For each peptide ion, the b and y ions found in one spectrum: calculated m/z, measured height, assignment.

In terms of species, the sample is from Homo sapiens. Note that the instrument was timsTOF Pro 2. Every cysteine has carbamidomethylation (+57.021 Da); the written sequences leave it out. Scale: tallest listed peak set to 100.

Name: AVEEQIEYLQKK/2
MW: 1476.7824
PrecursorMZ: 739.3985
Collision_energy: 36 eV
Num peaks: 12
300.155 99 b3
557.257 100 b5
670.341 37 b6
679.414 85 y5
799.383 56 b7
808.456 77 y6
921.540 62 y7
962.447 69 b8
1049.599 62 y8
1075.531 46 b9
1178.642 32 y9
1307.684 35 y10

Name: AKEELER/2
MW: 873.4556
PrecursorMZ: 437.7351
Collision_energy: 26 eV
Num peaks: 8
304.162 8 y2
329.182 7 b3
417.246 16 y3
546.288 20 y4
571.309 6 b5
675.331 100 y5
700.351 9 b6
803.426 9 y6

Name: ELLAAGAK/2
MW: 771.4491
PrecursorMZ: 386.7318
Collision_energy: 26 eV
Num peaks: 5
243.134 8 b2
356.218 6 b3
417.246 100 y5
530.330 92 y6
643.414 18 y7

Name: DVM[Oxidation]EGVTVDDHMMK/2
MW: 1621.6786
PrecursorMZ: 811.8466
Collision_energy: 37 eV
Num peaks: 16
362.138 51 b3
491.181 68 b4
546.253 22 y4
548.202 95 b5
647.271 73 b6
661.280 70 y5
776.307 57 y6
847.387 36 b8
875.375 59 y7
976.423 100 y8
1075.491 84 y9
1077.440 62 b10
1132.513 38 y10
1261.555 83 y11
1345.540 16 b12
1408.591 36 y12

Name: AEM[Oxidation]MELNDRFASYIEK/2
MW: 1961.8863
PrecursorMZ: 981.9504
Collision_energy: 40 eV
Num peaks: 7
639.335 79 y5
721.290 100 b6
950.359 99 b8
1013.541 42 y8
1253.529 69 b10
1574.661 58 b13
1687.745 62 b14

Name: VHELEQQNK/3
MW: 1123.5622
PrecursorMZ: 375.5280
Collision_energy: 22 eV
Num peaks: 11
237.135 16 b2
261.156 47 y2
366.177 100 b3
380.203 26 y6^2
389.214 58 y3
479.261 65 b4
513.254 16 y8^2
517.273 60 y4
608.304 43 b5
646.315 43 y5
736.362 16 b6

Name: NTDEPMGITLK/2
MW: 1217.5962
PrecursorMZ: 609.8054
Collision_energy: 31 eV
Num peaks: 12
260.197 12 y2
331.125 5 b3
361.245 23 y3
460.167 13 b4
474.329 4 y4
531.350 7 y5
662.391 27 y6
759.443 100 y7
858.366 6 b8
888.486 23 y8
1003.513 38 y9
1104.561 8 y10

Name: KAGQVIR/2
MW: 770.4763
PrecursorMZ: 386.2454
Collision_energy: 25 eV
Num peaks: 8
288.203 2 y2
385.219 2 b4
387.271 11 y3
484.288 1 b5
515.330 4 y4
572.352 60 y5
597.372 3 b6
643.389 100 y6